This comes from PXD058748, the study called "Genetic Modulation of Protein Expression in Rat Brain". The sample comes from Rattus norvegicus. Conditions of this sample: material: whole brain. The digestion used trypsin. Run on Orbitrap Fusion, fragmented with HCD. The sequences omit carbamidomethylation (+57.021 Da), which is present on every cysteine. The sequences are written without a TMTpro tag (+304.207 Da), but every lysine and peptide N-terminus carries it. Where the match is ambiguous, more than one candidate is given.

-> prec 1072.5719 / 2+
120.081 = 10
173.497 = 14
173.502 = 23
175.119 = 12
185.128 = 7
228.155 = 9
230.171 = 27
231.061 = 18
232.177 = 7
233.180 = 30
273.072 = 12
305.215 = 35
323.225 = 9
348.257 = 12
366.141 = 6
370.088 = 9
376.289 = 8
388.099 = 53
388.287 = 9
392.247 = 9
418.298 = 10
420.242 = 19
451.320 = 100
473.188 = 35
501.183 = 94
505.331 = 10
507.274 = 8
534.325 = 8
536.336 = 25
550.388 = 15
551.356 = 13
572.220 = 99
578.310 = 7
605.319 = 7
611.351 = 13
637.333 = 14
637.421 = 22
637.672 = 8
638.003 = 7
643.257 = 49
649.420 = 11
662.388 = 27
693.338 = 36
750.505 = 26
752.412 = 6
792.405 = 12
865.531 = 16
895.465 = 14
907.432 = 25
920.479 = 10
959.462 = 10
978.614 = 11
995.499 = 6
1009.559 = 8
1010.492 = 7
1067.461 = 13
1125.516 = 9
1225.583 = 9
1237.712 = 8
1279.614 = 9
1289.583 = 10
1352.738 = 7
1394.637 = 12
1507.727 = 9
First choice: DSADVDCVLDLSVK, 0.99
Theoretical neutral mass: 2143.1328 Da | Precursor error: -1.6 ppm | Bond coverage: 13 of 13 | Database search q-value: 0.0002 | Source protein: Zinc finger and BTB domain-containing protein 18 (Zbtb18, Q9JKY3) | Observed mass: 2143.129 Da
Annotated peaks:
120.081 = 10 <unknown>
173.497 = 14 <unknown>
173.502 = 23 <unknown>
175.119 = 12 <unknown>
185.128 = 7 <unknown>
228.155 = 9 <unknown>
230.171 = 27 <unknown>
231.061 = 18 <unknown>
232.177 = 7 <unknown>
233.180 = 30 <unknown>
273.072 = 12 <unknown>
305.215 = 35 <intact tag>
323.225 = 9 <unknown>
348.257 = 12 <unknown>
366.141 = 6 <unknown>
370.088 = 9 <unknown>
376.289 = 8 <unknown>
388.099 = 53 <unknown>
388.287 = 9 <unknown>
392.247 = 9 <a1>
418.298 = 10 <unknown>
420.242 = 19 <b1>
451.320 = 100 <y1>
473.188 = 35 <unknown>
501.183 = 94 <unknown>
505.331 = 10 <unknown>
507.274 = 8 <b2>
534.325 = 8 <unknown>
536.336 = 25 <unknown>
550.388 = 15 <y2>
551.356 = 13 <unknown>
572.220 = 99 <unknown>
578.310 = 7 <b3>
605.319 = 7 <unknown>
611.351 = 13 <unknown>
637.333 = 14 <unknown>
637.421 = 22 <y3>
637.672 = 8 <unknown>
638.003 = 7 <unknown>
643.257 = 49 <unknown>
649.420 = 11 <unknown>
662.388 = 27 <unknown>
693.338 = 36 <b4>
750.505 = 26 <y4>
752.412 = 6 <unknown>
792.405 = 12 <b5>
865.531 = 16 <y5>
895.465 = 14 <unknown>
907.432 = 25 <b6>
920.479 = 10 <unknown>
959.462 = 10 <unknown>
978.614 = 11 <y6>
995.499 = 6 <unknown>
1009.559 = 8 <unknown>
1010.492 = 7 <unknown>
1067.461 = 13 <b7>
1125.516 = 9 <unknown>
1225.583 = 9 <unknown>
1237.712 = 8 <y8>
1279.614 = 9 <b9>
1289.583 = 10 <unknown>
1352.738 = 7 <y9>
1394.637 = 12 <b10>
1507.727 = 9 <b11>